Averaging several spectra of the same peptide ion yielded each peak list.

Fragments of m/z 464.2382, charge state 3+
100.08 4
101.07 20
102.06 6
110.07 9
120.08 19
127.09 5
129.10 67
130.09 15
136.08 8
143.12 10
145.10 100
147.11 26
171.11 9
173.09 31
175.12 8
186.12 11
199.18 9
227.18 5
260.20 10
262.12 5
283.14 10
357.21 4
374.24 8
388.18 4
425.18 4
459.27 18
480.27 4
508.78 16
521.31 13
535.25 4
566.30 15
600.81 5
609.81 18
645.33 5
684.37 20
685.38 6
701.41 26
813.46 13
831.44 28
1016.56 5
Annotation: 147.11 y1, 260.20 y2, 374.24 y3, 521.31 y4, 684.37 y5, 831.44 y6, 480.27 y7++, 1016.56 y8, 508.78 y8++, 566.30 y9++, 609.81 y10++, 645.33 y11++, 173.09 b2, 129.10 y1-H2O, 130.09 y1-NH3, 357.21 y3-NH3, 600.81 y10-H2O++, 145.10 a2, 186.12 internal GK, 262.12 internal FN, 388.18 internal SN[Deamidated]GK, 425.18 internal YFN, 120.08 Imm-F, 136.08 Imm-Y, 685.38 y5 iso1
Interpretation: TASN[Deamidated]GKFYFNLK, probability 0.99
Formula: C65H95N15O19
Matched intensity: 74%
Bond coverage: 11 of 11
Protein: UPF0339 protein YegP (yegP, P76402)

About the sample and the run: Organism of origin: Escherichia coli. The peptide ions were fragmented by HCD.